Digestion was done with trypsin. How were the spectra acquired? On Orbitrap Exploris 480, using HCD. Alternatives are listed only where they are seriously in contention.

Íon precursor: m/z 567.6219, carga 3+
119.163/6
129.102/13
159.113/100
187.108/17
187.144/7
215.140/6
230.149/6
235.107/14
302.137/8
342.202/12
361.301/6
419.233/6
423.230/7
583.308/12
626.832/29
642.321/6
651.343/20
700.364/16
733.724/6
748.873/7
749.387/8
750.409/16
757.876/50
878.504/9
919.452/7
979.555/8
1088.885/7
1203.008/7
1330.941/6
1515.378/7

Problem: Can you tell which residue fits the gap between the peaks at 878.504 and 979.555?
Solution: The interval measures 101.051 and matches threonine (T), residue mass 101.048.

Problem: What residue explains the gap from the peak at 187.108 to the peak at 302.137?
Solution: The residue mass of aspartate (D) is 115.027, which matches the gap of 115.029.

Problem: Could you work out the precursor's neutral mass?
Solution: Applying (m/z − 1.00728) × 3 yields 1699.844 Da.

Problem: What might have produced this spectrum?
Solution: SVDFSGETKVVETFR [near certain]

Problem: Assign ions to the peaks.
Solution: 159.11 [a2], 187.11 [b2], 230.15 [internal TK], 235.11 [internal FS], 302.14 [b3], 423.23 [y3], 583.31 [y10 2+], 626.83 [y11 2+], 651.34 [y5], 700.36 [y12 2+], 748.87 [y13-H2O 2+], 750.41 [y6], 757.88 [y13 2+], 878.50 [y7], 979.56 [y8]

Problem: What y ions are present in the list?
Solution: y3, y5, y6, y7, y8, y10, y11, y12 and y13.

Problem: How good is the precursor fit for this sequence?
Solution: Calculated m/z 567.6212 implies an error of +1.3 ppm.

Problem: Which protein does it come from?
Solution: FAD-binding protein (CPZ25_013410, A0A4P9CC13), residues 88 to 102.

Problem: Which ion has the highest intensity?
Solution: m/z 159.113 is due to a2, that is, the first 2 residues (SV), charge 1+, minus CO.